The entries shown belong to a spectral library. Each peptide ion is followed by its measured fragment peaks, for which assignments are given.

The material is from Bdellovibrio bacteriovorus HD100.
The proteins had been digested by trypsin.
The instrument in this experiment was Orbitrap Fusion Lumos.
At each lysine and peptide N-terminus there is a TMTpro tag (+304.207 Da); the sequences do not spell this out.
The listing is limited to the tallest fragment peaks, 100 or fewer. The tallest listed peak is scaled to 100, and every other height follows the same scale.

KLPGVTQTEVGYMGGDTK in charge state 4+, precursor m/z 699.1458
```
136.075 / 43 "immonium Y"
212.103 / 4 "internal TQ-H2O"
219.113 / 3
221.092 / 2 "internal GY"
226.814 / 10
226.831 / 8
230.113 / 4 "internal TQ"
230.170 / 4
231.097 / 3 "internal TE"
246.091 / 2 "internal MGG"
267.116 / 3
305.214 / 4 "intact tag"
313.150 / 5
325.195 / 5 "y3-H2O++"
331.126 / 4 "internal GGDT"
361.117 / 5 "internal MGGD"
369.262 / 3 "b1++"
382.217 / 4 "y5-H2O++"
388.288 / 4
396.265 / 5
402.267 / 5
425.803 / 23 "b2++"
451.319 / 41 "y1"
456.742 / 5 "y6++"
472.633 / 20
478.636 / 11
502.840 / 18 "b4++"
515.647 / 10
538.377 / 8
551.873 / 5
552.372 / 100 "y2"
593.891 / 12 "b6-H2O++"
602.898 / 38 "b6++"
652.930 / 6
657.922 / 8 "b7-H2O++"
666.927 / 43 "b7++"
695.445 / 7
708.445 / 22 "b8-H2O++"
717.451 / 31 "b8++"
724.415 / 25 "y4"
767.973 / 15
772.967 / 20 "b9-H2O++"
781.435 / 76 "y5"
781.972 / 85 "b9++"
817.504 / 5
831.506 / 23 "b10++"
850.598 / 12 "b2"
851.010 / 5 "b11-H2O++"
851.511 / 7 "b11-NH3++"
860.017 / 79 "b11++"
912.477 / 18 "y6"
927.554 / 8
941.549 / 4 "b12++"
942.049 / 5 "b12++ isotope"
970.574 / 2
1004.671 / 1 "b4"
1075.544 / 2 "y7"
1075.747 / 1 "a5"
1076.542 / 2 "y7 isotope"
1103.747 / 3 "b5"
1132.569 / 5 "y8"
1134.586 / 1
1204.784 / 2 "b6"
1205.804 / 1
1240.693 / 1
1332.838 / 2 "b7"
1407.825 / 2
1557.885 / 1
1558.914 / 1
1563.914 / 2
1748.266 / 1
2275.933 / 1
```
Match probability: 99%

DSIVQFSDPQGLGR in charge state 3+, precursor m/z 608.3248
```
120.080 / 63 "immonium F"
167.055 / 7
175.118 / 7 "y1"
187.071 / 5
225.042 / 13
226.817 / 17
228.134 / 7 "internal GLG"
234.649 / 7
239.095 / 18
240.094 / 8
251.171 / 10
255.144 / 20
272.171 / 17
299.061 / 9
314.181 / 8 "y6++"
331.195 / 12
334.139 / 6
339.708 / 8
360.215 / 4
395.224 / 17
402.245 / 9 "y4"
406.260 / 9
420.240 / 9 "b1"
434.256 / 65
437.735 / 7
468.291 / 52
489.258 / 6 "b2-H2O"
492.291 / 7
507.272 / 35 "b2"
519.346 / 6
525.313 / 10
529.329 / 10
547.339 / 48
569.339 / 39
590.384 / 9
592.362 / 14 "a3"
602.347 / 7 "b3-H2O"
620.356 / 72 "b3"
627.356 / 100 "y6"
661.382 / 42
682.423 / 30
719.425 / 29 "b4"
742.381 / 6 "y7"
761.442 / 9
772.418 / 5
789.440 / 48
811.464 / 8
812.469 / 11
825.464 / 4
829.413 / 16 "y8"
847.481 / 12 "b5"
850.476 / 5
868.485 / 47
869.489 / 64
909.516 / 2
919.487 / 2
936.511 / 4
958.474 / 2 "y9-H2O"
976.484 / 15 "y9"
993.534 / 4
994.536 / 4
1015.550 / 9
1016.558 / 21
1086.530 / 2 "y10-H2O"
1087.522 / 3 "y10-NH3"
1089.524 / 1
1095.585 / 2
1104.542 / 4 "y10"
1122.576 / 6
1123.575 / 11
1874.505 / 1
```
Match probability: 99%